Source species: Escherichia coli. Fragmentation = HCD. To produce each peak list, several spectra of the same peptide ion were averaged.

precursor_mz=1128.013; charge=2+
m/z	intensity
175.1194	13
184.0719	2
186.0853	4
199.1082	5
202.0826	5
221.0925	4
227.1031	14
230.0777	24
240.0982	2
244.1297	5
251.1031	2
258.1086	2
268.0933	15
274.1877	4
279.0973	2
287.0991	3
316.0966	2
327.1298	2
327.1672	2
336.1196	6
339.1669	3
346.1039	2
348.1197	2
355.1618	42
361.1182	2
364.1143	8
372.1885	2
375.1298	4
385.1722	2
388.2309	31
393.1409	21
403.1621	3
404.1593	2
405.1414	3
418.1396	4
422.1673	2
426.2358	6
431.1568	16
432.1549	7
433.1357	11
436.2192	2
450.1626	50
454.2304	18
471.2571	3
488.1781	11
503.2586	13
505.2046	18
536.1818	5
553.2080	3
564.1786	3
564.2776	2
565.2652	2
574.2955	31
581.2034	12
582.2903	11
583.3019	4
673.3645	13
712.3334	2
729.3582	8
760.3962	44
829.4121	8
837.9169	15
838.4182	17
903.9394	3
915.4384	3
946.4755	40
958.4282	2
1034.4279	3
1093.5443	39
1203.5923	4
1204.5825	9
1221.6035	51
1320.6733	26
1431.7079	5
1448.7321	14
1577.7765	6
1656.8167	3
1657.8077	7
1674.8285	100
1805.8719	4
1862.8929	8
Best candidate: NDYGMPEQVQFWSVADNVR
Match confidence: near certain
Matched intensity: 84%
Protein match: USG-1 protein (usg, P08390)
Organism: Escherichia coli
Residues the ladder does not order: N1-D2
Ions assigned: 175.1194 = y1, 274.1877 = y2, 388.2309 = y3, 503.2586 = y4, 574.2955 = y5, 673.3645 = y6, 760.3962 = y7, 946.4755 = y8, 1093.5443 = y9, 1221.6035 = y10, 1320.6733 = y11, 1448.7321 = y12, 1577.7765 = y13, 1674.8285 = y14, 837.9169 = y14^2, 1805.8719 = y15, 1862.8929 = y16, 230.0777 = b2, 393.1409 = b3, 450.1626 = b4, 581.2034 = b5, 1034.4279 = b9, 1203.5923 = y10-18, 1204.5825 = y10-17, 1431.7079 = y12-17, 1656.8167 = y14-18, 1657.8077 = y14-17, 375.1298 = b3-18, 432.1549 = b4-18, 433.1357 = b4-17, 564.1786 = b5-17, 202.0826 = a2, 422.1673 = a4, 553.2080 = a5, 199.1082 = internal PE-28, 221.0925 = internal YG, 227.1031 = internal PE, 240.0982 = internal EQ-18, 251.1031 = internal DY-28, 258.1086 = internal EQ, 279.0973 = internal DY, 336.1196 = internal DYG, 355.1618 = internal PEQ, 454.2304 = internal PEQV, 582.2903 = internal PEQVQ, 729.3582 = internal PEQVQF, 583.3019 = internal PEQVQ iso1, 838.4182 = y14^2 iso1